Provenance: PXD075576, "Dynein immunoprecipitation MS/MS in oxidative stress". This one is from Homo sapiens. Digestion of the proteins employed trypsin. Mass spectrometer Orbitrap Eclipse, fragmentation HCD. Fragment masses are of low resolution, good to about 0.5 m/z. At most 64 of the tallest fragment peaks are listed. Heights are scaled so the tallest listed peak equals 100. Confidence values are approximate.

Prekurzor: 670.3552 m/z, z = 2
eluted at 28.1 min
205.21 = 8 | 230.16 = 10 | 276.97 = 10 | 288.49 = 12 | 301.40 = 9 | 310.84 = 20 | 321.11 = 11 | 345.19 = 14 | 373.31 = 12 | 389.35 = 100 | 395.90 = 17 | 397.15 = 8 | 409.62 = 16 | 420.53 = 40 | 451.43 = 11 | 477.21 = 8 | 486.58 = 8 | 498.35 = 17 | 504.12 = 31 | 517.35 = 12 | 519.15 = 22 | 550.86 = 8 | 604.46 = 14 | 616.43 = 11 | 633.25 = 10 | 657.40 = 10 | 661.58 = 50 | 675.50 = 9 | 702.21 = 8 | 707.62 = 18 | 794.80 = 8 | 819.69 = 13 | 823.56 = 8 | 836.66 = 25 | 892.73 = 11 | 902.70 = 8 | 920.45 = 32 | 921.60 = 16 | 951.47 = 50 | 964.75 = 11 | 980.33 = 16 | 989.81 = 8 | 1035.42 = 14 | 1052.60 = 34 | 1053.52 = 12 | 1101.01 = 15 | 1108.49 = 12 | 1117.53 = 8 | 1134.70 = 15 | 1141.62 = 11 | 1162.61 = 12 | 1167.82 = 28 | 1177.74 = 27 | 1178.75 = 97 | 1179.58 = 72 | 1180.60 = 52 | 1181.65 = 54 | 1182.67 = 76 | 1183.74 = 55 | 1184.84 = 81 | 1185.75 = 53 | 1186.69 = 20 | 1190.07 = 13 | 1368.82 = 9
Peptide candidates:
1. [+304.2071]-DTVSEDTIR - 99%
Monoisotopic mass: 1338.6952 Da; Mass error: +0.5 ppm; Matched intensity: 30%; Bond coverage: 6 of 8; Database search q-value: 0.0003; Source protein: Ribosome-recycling factor, mitochondrial (MRRF, Q96E11); Position in protein: 224-232; Taxon: Homo sapiens; Precursor neutral mass: 1338.696 Da; Residues the ladder does not order: V3-S4, I8-R9
Labelled peaks:
y3	389.35
precursor-H2O²⁺	661.58
b6	951.47
b1	420.53
b7	1052.60
y8	920.45
y4	504.12
b5	836.66
b4	707.62
y8 13C	921.60
y7	819.69
y2	288.49
b7 13C	1053.52
y5-NH3	616.43
y5	633.25
y8-H2O	902.70